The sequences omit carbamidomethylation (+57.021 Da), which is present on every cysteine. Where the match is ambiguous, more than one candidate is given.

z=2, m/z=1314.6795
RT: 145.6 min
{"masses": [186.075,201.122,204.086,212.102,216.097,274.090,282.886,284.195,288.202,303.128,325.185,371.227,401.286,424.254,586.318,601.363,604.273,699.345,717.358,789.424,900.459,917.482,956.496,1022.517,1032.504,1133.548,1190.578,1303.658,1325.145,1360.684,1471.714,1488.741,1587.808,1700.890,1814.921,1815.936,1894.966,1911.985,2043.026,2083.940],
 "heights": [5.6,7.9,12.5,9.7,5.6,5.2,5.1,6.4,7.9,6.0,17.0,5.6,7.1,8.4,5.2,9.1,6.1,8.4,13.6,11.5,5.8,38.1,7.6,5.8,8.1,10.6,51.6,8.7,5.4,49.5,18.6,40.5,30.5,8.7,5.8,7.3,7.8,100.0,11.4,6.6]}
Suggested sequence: GLLSSQMPNLVQGIGTDQGMAEILR
How sure: confident, 99%
Mass error: +1.3 ppm | Cleavages seen: 18 of 24 | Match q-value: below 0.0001 | Source protein: S100/CaBP-9k-type calcium binding subdomain domain-containing protein (s100v2, A0A671UBC5) | Location: 36-60 | Measured neutral mass: 2627.344 Da | Stretches of unproven order: G1-L3, S5-Q6, G19-M20, A21-E22, L24-R25
Peaks accounted for:
288.202 → y2
401.286 → y3
601.363 → y5
789.424 → y7
917.482 → y8
1032.504 → y9
1133.548 → y10
1190.578 → y11
1303.658 → y12
1360.684 → y13
1488.741 → y14
1587.808 → y15
1700.890 → y16
1814.921 → y17
1911.985 → y18
956.496 → y18++
2043.026 → y19
284.195 → b3
371.227 → b4
586.318 → b6
717.358 → b7
900.459 → y8-NH3
1471.714 → y14-NH3
1894.966 → y18-NH3
699.345 → b7-H2O
201.122 → internal-LS
212.102 → internal-PN
216.097 → internal-SQ
303.128 → internal-SSQ
325.185 → internal-PNL
424.254 → internal-PNLV
1815.936 → y17 isotope

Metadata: The analysed material came from Sparus aurata. Sample details: material: skin mucus; treatment: hypoxia. Proteins were proteolysed with trypsin. Instrument for these spectra: Q Exactive.